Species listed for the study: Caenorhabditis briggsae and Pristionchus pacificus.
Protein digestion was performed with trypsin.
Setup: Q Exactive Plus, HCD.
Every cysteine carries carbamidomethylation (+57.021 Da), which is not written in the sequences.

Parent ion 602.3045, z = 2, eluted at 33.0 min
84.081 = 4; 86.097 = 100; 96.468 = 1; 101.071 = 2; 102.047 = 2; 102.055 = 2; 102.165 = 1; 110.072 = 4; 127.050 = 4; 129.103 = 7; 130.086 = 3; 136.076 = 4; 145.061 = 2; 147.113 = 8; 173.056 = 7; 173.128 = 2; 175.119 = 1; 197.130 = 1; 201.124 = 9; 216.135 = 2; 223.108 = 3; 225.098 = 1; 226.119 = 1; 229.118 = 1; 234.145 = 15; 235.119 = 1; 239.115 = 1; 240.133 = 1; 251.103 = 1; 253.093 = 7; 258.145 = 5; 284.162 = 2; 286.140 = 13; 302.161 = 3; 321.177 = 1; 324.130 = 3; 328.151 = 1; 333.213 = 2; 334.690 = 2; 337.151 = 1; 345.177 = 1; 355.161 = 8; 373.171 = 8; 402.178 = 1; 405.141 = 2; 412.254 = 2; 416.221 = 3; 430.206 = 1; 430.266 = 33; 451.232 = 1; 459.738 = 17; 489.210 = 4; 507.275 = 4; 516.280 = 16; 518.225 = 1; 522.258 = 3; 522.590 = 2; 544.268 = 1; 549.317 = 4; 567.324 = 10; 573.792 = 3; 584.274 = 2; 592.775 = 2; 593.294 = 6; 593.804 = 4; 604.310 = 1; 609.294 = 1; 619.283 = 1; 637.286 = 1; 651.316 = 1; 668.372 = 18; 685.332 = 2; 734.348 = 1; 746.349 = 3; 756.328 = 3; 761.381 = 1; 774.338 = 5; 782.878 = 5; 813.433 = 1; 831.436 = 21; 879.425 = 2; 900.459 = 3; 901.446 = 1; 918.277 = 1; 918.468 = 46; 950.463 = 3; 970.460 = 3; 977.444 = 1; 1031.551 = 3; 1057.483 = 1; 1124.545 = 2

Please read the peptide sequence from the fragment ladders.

Precursor m/z 602.3045, charge 2+, neutral mass 1202.594 Da.

From the C-terminus, the y series, with water plus one proton (19.018) as its origin:
y1 147.113: +128.095 = K
y2 234.145: +87.032 = S
y3 333.213: +99.068 = V
y4 430.266: +97.053 = P
y5 567.324: +137.058 = H
y6 668.372: +101.048 = T
y7 831.436: +163.064 = Y
y8 918.468: +87.032 = S
y9 1031.551: +113.083 = L/I
Subtract the last y ion from the whole peptide (MH+): 172.05 = a gap (could be D + G, in either order)

Start at 1.007 (a proton) and follow the b series from the N-terminus:
b2 173.056: +172.049 = a gap (could be D + G, in either order)
b3 286.140: +113.084 = L/I
b4 373.171: +87.031 = S
b6 637.286: +264.115 = a gap (could be T + Y, in either order)
b7 774.338: +137.052 = H
b9 970.460: +196.122 = a gap (could be P + V, in either order)
Last b -> MH+ - H2O (whole peptide): 215.13 = a gap (could be K + S, in either order)

Reading, N- to C-terminus: [172.049]LSYTHPVSK (unresolved stretches are given as masses). Mass does not tell L from I, so L stands for either.

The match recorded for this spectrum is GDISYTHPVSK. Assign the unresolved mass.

- GD: calculated 172.048, observed 172.049
The whole peptide comes to 1202.593 Da, against 1202.594 measured.

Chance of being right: 99%
Assignments: 84.081: Imm-K-NH3; 86.097: Imm-L/I; 110.072: Imm-H; 129.103: y1-H2O+; 130.086: y1-NH3+; 136.076: Imm-Y; 145.061: a2+; 147.113: y1+; 173.056: b2+; 173.128: internal-IS-CO; 197.130: internal-PV; 201.124: internal-IS; 216.135: y2-H2O+; 223.108: internal-SY-CO; 229.118: internal-DI; 234.145: y2+; 235.119: internal-HP; 239.115: internal-TH; 251.103: internal-SY; 258.145: a3+; 284.162: internal-PVS; 286.140: b3+; 333.213: y3+; 334.690: y6++; 345.177: a4+; 355.161: b4-H2O+; 373.171: b4+; 402.178: internal-YTH; 412.254: y4-H2O+; 416.221: y7++; 430.266: y4+; 459.738: y8++; 489.210: internal-SYTH; 507.275: y9-H2O++; 516.280: y9++; 518.225: b5-H2O+; 549.317: y5-H2O+; 567.324: y5+; 573.792: y10++; 593.294: precursor-H2O++; 637.286: b6+; 668.372: y6+; 746.349: a7+; 756.328: b7-H2O+; 774.338: b7+; 831.436: y7+; 900.459: y8-H2O+; 901.446: y8-NH3+; 918.468: y8+; 970.460: b9+; 1031.551: y9+